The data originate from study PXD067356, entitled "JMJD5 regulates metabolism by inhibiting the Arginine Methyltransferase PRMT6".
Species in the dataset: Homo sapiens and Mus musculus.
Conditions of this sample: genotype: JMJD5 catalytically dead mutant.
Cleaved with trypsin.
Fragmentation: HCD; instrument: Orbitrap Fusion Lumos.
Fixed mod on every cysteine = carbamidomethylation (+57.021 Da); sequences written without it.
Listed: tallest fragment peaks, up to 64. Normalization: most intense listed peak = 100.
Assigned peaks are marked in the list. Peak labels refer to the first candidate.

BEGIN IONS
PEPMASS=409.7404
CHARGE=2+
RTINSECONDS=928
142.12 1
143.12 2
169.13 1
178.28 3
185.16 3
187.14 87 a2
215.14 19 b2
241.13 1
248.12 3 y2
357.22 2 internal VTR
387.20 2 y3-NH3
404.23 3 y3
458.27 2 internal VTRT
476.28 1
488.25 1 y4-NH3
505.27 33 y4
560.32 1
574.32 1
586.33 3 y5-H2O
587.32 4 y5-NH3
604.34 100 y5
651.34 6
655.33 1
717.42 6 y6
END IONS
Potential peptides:
1) TLVTRTQ (99%)
Mods: none
Error: +0.6 ppm
Intensity explained: 92%
Cleavages seen: 5 of 6
Measured neutral mass: 817.466 Da
Specificity: one end was not made by the enzyme
Residues the ladder does not order: T6-Q7